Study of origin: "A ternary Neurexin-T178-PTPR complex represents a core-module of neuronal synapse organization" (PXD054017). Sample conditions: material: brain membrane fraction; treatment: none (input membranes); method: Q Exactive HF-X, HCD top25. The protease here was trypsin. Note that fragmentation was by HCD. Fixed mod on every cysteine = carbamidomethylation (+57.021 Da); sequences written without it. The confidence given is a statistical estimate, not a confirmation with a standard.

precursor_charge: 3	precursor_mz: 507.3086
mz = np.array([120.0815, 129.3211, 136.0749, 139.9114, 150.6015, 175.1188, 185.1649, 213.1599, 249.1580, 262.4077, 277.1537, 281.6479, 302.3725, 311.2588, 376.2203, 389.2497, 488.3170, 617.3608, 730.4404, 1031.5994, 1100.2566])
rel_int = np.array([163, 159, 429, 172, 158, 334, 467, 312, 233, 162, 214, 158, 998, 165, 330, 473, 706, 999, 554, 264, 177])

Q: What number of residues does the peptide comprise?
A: 13 residues long.

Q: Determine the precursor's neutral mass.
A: 1518.904 Da, i.e. (m/z − 1.00728) × 3.

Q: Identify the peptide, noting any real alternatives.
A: LVYLTSILEVLTR - secure, 99%

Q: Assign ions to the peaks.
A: immonium Y at 136.0749, y1 at 175.1188, a2 at 185.1649, b2 at 213.1599, internal YL-CO at 249.1580, internal YL at 277.1537, b3 at 376.2203, y3 at 389.2497, y4 at 488.3170, y5 at 617.3608, y6 at 730.4404, y9 at 1031.5994

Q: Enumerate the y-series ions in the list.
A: y1, y3, y4, y5, y6 and y9.

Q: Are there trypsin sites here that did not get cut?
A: There are none.

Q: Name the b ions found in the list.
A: b2 and b3.